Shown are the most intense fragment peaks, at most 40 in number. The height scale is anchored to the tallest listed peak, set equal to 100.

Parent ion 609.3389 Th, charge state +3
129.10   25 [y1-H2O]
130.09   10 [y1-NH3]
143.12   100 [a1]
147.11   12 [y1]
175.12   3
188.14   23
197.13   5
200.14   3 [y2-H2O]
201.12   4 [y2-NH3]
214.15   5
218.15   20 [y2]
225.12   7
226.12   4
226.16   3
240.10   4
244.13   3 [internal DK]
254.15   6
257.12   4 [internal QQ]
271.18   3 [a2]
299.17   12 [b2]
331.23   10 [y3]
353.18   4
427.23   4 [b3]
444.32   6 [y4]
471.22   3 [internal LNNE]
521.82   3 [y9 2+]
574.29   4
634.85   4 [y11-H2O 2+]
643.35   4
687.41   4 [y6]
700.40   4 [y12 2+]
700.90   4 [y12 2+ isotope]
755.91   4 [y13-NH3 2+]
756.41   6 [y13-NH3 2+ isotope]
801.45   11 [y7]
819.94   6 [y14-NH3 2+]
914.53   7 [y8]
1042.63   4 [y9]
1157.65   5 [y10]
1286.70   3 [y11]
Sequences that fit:
1. [Carbamidomethyl]-LQQLEDKLNNELLAK	0.70
2. something unlisted	0.30

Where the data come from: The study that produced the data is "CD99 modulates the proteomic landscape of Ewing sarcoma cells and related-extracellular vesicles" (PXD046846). Source species: Homo sapiens. The sample: strain: TC-71; material: extracellular vesicles from cell culture medium; health: Ewing sarcoma; medium: IMDM with 10% vesicle-depleted fetal bovine serum; time: 24 h conditioning; extract: RIPA lysate, tryptic digest. The digesting enzyme was trypsin. Which instrument? Q Exactive.